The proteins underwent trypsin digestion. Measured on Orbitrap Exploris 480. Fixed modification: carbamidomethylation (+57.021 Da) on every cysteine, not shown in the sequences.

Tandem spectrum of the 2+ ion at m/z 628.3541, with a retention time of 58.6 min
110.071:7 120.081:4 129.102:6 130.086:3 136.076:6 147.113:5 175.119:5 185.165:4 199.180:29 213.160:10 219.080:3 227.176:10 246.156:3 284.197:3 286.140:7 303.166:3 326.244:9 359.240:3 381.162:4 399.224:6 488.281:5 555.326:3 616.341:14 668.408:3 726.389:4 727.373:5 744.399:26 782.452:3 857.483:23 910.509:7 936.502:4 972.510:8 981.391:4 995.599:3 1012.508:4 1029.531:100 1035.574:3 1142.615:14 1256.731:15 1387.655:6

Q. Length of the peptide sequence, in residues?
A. 11 residues long.

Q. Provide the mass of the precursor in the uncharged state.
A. Neutral mass: 1254.694 Da; formula: (m/z − 1.00728) × 2.

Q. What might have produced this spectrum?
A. LLGDIQQEIAR
Confidence in the match: confident
Not ruled out: -

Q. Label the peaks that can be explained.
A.
1029.53,y9
199.18,a2
744.40,y6
857.48,y7
1142.62,y10
616.34,y5
227.18,b2
972.51,y8
286.14,int LGD
399.22,b4
727.37,y6-NH3
175.12,y1
488.28,y4
1012.51,y9-NH3
726.39,y6-H2O
359.24,y3
246.16,y2
284.20,b3